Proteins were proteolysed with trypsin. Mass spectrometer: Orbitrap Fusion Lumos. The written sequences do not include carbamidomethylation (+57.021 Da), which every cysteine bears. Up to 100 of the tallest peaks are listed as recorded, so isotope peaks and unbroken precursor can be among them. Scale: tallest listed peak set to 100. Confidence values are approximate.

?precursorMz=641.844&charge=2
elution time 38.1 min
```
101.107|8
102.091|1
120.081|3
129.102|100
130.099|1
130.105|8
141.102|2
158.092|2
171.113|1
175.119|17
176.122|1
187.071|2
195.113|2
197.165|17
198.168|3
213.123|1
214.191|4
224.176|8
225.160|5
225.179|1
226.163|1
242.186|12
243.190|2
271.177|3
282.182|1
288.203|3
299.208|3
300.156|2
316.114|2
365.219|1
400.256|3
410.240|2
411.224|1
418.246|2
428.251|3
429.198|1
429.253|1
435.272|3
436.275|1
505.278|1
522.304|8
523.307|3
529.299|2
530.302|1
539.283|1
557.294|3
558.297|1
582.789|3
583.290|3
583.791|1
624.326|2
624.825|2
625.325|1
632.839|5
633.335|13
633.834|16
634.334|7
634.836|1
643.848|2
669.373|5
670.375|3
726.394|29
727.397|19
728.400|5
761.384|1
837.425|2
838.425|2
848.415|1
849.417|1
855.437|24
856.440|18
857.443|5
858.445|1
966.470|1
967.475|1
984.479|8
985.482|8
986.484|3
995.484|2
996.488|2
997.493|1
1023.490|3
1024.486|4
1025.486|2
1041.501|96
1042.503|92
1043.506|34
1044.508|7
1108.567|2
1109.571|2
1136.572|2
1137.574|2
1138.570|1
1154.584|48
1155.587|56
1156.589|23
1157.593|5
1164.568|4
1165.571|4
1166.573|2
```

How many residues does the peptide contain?
Residues: 11.

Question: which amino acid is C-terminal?
That is arginine (R).

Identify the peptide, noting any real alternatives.
KLGEEGFSFLR
Confidence: 99%

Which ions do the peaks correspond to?
101.107 [a1], 120.081 [immonium F], 158.092 [y1-NH3], 171.113 [internal LG], 175.119 [y1], 176.122 [y1 13C], 187.071 [internal GE], 214.191 [a2], 224.176 [b2-H2O], 225.160 [b2-NH3], 225.179 [b2-H2O 13C], 226.163 [b2-NH3 13C], 242.186 [b2], 243.190 [b2 13C], 271.177 [y2-NH3], 282.182 [b3-NH3], 288.203 [y2], 299.208 [b3], 300.156 [internal LGE], 316.114 [internal GEE], 400.256 [a4], 410.240 [b4-H2O], 411.224 [b4-NH3], 418.246 [y3-NH3], 428.251 [b4], 429.198 [internal LGEE], 429.253 [b4 13C], 435.272 [y3], 436.275 [y3 13C], 505.278 [y4-NH3], 522.304 [y4], 523.307 [y4 13C], 529.299 [a5], 530.302 [a5 13C], 539.283 [b5-H2O], 557.294 [b5], 558.297 [b5 13C], 632.839 [prec-H2O^2], 633.335 [prec-NH3^2], 633.834 [prec-NH3^2 13C], 634.334 [prec-NH3^2 13C2], 634.836 [prec-NH3^2 13C3], 669.373 [y5], 670.375 [y5 13C], 726.394 [y6], 727.397 [y6 13C], 728.400 [y6 13C2], 761.384 [b7], 837.425 [y7-H2O], 838.425 [y7-H2O 13C], 848.415 [b8], 849.417 [b8 13C], 855.437 [y7], 856.440 [y7 13C], 857.443 [y7 13C2], 858.445 [y7 13C3], 966.470 [y8-H2O], 967.475 [y8-H2O 13C], 984.479 [y8], 985.482 [y8 13C], 986.484 [y8 13C2], 995.484 [b9], 996.488 [b9 13C], 997.493 [b9 13C2], 1023.490 [y9-H2O], 1024.486 [y9-H2O 13C], 1025.486 [y9-H2O 13C2], 1041.501 [y9], 1042.503 [y9 13C], 1043.506 [y9 13C2], 1044.508 [y9 13C3], 1108.567 [b10], 1109.571 [b10 13C], 1136.572 [y10-H2O], 1137.574 [y10-H2O 13C], 1138.570 [y10-H2O 13C2], 1154.584 [y10], 1155.587 [y10 13C], 1156.589 [y10 13C2], 1157.593 [y10 13C3]